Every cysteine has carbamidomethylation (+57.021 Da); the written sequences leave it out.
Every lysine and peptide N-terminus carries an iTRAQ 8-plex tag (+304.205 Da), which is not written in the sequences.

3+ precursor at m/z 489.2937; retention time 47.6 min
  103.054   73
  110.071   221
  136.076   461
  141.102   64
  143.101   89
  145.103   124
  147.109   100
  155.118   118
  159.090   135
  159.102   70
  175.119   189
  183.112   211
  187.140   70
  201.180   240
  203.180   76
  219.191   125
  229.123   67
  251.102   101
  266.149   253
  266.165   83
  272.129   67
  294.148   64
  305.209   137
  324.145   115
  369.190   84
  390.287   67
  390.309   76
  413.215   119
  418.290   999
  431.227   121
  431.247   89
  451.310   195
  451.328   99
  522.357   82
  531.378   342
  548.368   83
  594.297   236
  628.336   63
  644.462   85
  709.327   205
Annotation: 175.119: y(1) +R, 594.297: y(5), 709.327: y(6) +D, 418.290: b(1) +L, 531.378: b(2) +L, 644.462: b(3) +L, 390.309: a(1), 136.076: imm. Y, 305.209: intact tag
Best match: LLLLDYAANR
Chance of being right: 0.99
Runners-up: none close
Modifications: only the fixed ones
Error: -1.0 ppm
Matched intensity: 44%
Taxon: Felis catus
Observed mass: 1464.859 Da
Residues the ladder does not order: Y6-N9

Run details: The sample derives from Felis catus. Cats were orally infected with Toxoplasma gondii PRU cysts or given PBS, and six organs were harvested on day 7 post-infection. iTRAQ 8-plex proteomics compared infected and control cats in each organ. Recorded for this sample: time: 7 days post-infection. The enzyme used for digestion was trypsin. The spectra were recorded on TripleTOF 5600.